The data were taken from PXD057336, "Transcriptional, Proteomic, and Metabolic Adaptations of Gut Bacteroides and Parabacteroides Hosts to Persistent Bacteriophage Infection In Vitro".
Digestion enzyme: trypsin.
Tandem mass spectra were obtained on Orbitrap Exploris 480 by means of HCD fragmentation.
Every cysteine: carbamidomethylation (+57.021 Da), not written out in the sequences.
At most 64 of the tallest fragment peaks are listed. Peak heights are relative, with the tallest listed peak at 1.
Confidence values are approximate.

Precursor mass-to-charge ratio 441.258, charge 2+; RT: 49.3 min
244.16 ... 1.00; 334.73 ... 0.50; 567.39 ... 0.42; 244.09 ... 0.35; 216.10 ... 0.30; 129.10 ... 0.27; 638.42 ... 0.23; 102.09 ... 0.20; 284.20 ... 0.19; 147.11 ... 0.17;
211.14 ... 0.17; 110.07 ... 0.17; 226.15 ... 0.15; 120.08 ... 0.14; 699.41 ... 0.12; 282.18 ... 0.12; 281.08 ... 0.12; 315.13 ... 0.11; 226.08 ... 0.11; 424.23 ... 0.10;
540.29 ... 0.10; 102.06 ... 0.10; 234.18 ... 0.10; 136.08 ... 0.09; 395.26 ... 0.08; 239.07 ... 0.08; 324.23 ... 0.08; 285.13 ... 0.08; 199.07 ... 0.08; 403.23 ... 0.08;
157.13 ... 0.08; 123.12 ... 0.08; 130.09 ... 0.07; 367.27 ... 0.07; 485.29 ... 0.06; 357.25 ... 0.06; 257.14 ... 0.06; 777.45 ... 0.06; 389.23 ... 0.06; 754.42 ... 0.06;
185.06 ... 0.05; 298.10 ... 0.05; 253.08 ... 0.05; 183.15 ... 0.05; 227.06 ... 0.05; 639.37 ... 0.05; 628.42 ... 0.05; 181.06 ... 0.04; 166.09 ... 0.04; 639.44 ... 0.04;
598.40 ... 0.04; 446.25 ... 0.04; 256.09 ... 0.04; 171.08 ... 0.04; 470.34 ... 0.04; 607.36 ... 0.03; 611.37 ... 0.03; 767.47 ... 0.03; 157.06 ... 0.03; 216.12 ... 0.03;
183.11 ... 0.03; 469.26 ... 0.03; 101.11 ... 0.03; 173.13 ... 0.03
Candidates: {"NEAPLIPK": "secure"}
Modified residues: none
Matched intensity: 57%
Backbone bonds with an ion: 7 of 7
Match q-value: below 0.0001
Order taken from the database: none
Fragment annotation: 244.16 = y2; 567.39 = y5; 244.09 = b2; 216.10 = a2; 129.10 = y1-18; 638.42 = y6; 284.20 = y5^2; 147.11 = y1; 211.14 = internal PL; 226.15 = y2-18; 282.18 = internal APL; 315.13 = b3; 226.08 = b2-18; 102.06 = Imm-E; 395.26 = internal APLI; 324.23 = internal PLI; 130.09 = y1-17; 357.25 = y3; 298.10 = b3-17; 183.15 = internal PL-28; 227.06 = b2-17; 470.34 = y4; 767.47 = y7; 101.11 = Imm-K